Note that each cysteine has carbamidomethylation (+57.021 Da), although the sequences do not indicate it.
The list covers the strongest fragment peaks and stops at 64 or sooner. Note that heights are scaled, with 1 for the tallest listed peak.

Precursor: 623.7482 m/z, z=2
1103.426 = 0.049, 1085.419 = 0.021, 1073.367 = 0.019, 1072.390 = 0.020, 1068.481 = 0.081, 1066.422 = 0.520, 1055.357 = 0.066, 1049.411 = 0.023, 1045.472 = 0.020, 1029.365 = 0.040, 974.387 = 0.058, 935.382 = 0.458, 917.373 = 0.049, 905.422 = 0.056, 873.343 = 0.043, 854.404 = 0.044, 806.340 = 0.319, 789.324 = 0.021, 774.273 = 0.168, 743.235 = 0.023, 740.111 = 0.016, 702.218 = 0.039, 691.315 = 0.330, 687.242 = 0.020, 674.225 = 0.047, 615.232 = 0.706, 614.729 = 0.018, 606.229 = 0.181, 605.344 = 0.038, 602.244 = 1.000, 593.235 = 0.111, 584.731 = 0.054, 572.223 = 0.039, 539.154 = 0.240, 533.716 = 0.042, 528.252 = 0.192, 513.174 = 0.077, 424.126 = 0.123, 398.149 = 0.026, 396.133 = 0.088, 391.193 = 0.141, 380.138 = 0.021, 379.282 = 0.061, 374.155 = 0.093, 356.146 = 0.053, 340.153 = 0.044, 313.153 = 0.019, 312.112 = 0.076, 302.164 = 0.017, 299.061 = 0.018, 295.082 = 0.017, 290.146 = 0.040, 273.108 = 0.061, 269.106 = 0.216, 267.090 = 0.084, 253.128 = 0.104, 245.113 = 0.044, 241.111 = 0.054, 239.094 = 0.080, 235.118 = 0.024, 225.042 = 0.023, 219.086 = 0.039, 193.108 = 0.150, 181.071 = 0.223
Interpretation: [Carbamyl]-HMEDYHTDR [99%]
Modified residues: carbamylation on the N-terminus
Molecular formula: C50H71N17O19S
Bond coverage: 8 of 8
Species: Homo sapiens
Order not shown by the fragments: none
Annotated peaks: 181.07: b1; 290.15: y2; 312.11: b2; 391.19: y3; 528.25: y4; 533.72: y8 2+; 615.23: precursor-NH3 2+; 691.32: y5; 789.32: y6-NH3; 806.34: y6; 917.37: y7-H2O; 935.38: y7; 1049.41: y8-NH3; 1066.42: y8; 1072.39: b8

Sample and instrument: Organism(s): Homo sapiens. Sample details: strain: BT-474; material: cultured breast cancer cells; extract: full proteome, hydrophilic strong anion exchange fractionation; fraction: 22. Protease used: trypsin. Precursors were fragmented using HCD.